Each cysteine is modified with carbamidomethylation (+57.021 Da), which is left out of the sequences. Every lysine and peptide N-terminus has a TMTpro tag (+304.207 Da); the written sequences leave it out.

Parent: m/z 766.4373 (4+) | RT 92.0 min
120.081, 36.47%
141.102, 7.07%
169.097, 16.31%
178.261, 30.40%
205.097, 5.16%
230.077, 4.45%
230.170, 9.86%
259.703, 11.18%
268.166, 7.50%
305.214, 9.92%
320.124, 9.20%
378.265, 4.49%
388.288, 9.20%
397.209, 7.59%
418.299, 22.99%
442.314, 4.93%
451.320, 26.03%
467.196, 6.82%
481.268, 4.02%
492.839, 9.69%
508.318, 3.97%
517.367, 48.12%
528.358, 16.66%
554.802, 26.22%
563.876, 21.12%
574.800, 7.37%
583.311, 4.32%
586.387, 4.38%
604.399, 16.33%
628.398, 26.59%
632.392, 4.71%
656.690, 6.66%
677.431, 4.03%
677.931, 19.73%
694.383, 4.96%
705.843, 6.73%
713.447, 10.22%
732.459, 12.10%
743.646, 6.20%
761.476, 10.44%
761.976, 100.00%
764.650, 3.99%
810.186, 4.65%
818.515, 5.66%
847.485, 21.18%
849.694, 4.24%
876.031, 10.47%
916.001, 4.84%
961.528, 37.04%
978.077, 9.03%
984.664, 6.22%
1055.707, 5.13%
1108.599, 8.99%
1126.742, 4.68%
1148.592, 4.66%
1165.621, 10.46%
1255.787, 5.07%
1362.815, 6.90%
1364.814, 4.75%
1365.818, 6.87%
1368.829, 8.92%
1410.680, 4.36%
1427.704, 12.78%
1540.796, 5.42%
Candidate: LVSQDNFGFDLPAVEAATKK - secure
Modified residues: only the fixed ones; Molecular formula: C121[13C]21H227N27[15N]6O40; Theoretical neutral mass: 3061.7270 Da; Mass error: -2.2 ppm; Backbone bonds with an ion: 19 of 19; Species: Mus musculus; Measured neutral mass: 3061.720 Da
Fragment annotation: 120.081 [imm. F], 141.102 [internal PA-CO], 169.097 [internal PA], 205.097 [internal FG], 230.077 [internal DN], 268.166 [internal PAV], 305.214 [cleaved tag], 320.124 [internal GFD], 397.209 [internal DLPA], 418.299 [b1], 442.314 [y2 2+], 451.320 [y1], 467.196 [internal FGFD], 492.839 [y3 2+], 508.318 [y9 3+], 517.367 [b2], 528.358 [y4 2+], 563.876 [y5 2+], 586.387 [b3-H2O], 604.399 [b3], 628.398 [y6 2+], 677.931 [y7 2+], 713.447 [y8 2+], 732.459 [b4], 761.976 [y9 2+], 818.515 [y10 2+], 847.485 [b5], 876.031 [y11 2+], 961.528 [b6], 978.077 [y13 2+], 984.664 [y3], 1055.707 [y4], 1108.599 [b7], 1126.742 [y5], 1148.592 [b8-NH3], 1165.621 [b8], 1255.787 [y6], 1410.680 [b10-NH3], 1427.704 [b10], 1540.796 [b11]

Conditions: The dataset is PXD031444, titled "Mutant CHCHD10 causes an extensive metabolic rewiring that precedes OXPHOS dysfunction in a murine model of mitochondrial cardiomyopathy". Organism: Mus musculus. The sample: material: heart. The protease used was trypsin. MS/MS on Orbitrap Fusion Lumos, fragmentation by HCD.